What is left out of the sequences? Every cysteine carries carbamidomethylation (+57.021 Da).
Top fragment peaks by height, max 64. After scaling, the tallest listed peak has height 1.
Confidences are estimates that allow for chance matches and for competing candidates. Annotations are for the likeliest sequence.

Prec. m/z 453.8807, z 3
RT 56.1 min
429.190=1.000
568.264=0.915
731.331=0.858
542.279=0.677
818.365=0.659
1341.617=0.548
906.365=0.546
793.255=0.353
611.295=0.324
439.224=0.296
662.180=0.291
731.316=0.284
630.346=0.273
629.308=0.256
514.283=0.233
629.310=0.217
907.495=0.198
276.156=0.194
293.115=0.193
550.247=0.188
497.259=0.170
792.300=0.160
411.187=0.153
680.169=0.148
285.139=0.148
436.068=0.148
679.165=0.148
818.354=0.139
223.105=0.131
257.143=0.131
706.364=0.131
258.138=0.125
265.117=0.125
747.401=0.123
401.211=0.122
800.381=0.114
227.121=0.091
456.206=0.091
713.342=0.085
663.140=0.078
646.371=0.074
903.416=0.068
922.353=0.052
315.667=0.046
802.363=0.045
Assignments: y(2) = 276.156; y(3) = 439.224; y(4) = 568.264; y(5) = 731.331; y(6) = 818.354; b(2) = 285.139; b(4) = 429.190; b(5) = 542.279; b(6) = 629.308; y(4)-H2O = 550.247; b(4)-H2O = 411.187; b(6)-H2O = 611.295; b(8)-H2O = 903.416; a(2) = 257.143; a(5) = 514.283; internal YE = 293.115
Peptide: HFSGLSYEYEK - near certain
Modifications: none | Molecular formula: C63H86N14O20 | Monoisotopic mass: 1358.6143 Da | Precursor mass error: +4.4 ppm | Intensity explained: 51% | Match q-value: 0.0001 | Residues the ladder does not order: H1-F2, S3-G4, E10-K11

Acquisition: Sample: Xenopus laevis. Experimental condition: material: chromatin immunoprecipitate from sperm nuclei replicated in egg extract; extract: formaldehyde cross-linked chromatin immunoprecipitation, in-gel tryptic digest. Digestion enzyme: trypsin. The data come from TripleTOF 4600.